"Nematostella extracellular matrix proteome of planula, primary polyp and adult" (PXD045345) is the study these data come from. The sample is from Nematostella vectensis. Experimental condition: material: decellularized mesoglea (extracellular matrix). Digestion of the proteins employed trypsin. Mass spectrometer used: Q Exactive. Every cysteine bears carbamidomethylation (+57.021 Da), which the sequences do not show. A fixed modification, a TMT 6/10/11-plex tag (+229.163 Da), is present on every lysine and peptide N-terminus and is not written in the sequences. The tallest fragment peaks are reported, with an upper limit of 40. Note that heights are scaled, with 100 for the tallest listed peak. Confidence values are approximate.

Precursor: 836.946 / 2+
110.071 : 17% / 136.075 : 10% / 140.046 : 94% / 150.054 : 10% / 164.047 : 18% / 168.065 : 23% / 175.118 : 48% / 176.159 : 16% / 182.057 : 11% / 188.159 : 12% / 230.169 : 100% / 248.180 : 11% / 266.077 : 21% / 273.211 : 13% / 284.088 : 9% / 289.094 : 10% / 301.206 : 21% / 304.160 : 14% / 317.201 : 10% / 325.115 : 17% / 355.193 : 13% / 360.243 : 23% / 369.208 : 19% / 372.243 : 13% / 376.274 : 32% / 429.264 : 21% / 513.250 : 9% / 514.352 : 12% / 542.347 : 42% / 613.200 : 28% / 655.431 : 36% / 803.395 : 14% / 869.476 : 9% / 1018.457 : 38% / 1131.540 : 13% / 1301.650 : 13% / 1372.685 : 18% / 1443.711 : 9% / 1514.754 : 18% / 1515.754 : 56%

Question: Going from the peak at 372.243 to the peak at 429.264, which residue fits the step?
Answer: The gap comes to 57.021. The residue that fits is glycine (G), residue mass 57.021.

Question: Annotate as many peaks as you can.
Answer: 175.118 y1+ +R, 304.160 y2+ +E, 1018.457 y8+, 1131.540 y9+ +I, 1301.650 y11+ +GI, 1372.685 y12+ +A, 301.206 b1+ +A, 372.243 b2+ +A, 429.264 b3+ +G, 542.347 b4+ +I, 655.431 b5+ +I, 273.211 a1+, 514.352 a4+, 230.169 intact tag

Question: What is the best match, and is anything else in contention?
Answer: AAGIIPSQICEER
P(correct): 0.99

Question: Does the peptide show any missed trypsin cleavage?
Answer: None present.

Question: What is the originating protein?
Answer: Membrane palmitoylated protein 2 (NEMVEDRAFT_v1g116416, A7SFE0), residues 244 to 256.

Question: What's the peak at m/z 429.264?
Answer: mz=429.264; ion=b3+; description=the first 3 residues (AAG), charge 1+

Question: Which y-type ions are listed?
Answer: y1, y2, y8, y9, y11 and y12.